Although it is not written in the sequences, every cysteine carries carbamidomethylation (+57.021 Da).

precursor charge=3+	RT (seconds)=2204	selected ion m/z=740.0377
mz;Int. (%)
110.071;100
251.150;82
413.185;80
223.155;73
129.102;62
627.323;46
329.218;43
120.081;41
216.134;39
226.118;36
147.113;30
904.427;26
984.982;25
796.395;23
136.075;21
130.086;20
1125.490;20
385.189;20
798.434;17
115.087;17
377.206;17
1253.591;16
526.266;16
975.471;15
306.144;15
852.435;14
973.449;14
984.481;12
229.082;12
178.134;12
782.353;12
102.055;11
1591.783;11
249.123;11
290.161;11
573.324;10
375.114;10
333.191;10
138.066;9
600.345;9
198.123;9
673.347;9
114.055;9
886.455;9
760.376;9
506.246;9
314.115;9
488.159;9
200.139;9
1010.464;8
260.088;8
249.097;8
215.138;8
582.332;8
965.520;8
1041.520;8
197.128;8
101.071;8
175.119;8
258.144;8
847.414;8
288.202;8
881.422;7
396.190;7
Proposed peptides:
1) HLTGFAPQIKDEVFEETEK - 99%
Chemical formula: C100H152N24O33; Theoretical neutral mass: 2217.0954 Da; Explained intensity: 60%; From protein: Dynamin-binding protein (DNMBP, Q6XZF7); Location: 1010-1028; Protein's organism: Homo sapiens; Observed mass: 2217.091 Da
Peak assignments: 101.071 [immonium Q], 102.055 [immonium E], 110.071 [immonium H], 120.081 [immonium F], 129.102 [y1-H2O], 130.086 [y1-NH3], 147.113 [y1], 197.128 [internal LT-H2O], 198.123 [internal PQ-CO], 215.138 [internal LT], 223.155 [a2], 226.118 [internal PQ], 251.150 [b2], 258.144 [y2-H2O], 306.144 [internal TGF], 377.206 [y3], 506.246 [y4], 627.323 [b6], 782.353 [y6], 796.395 [y13++], 852.435 [b8], 881.422 [y7], 965.520 [b9], 975.471 [y17-H2O++], 984.481 [y17++], 984.982 [y17++ 13C], 1010.464 [y8], 1125.490 [y9], 1253.591 [y10], 1591.783 [y13]

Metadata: Sample organism: Homo sapiens. Acquired with HCD fragmentation.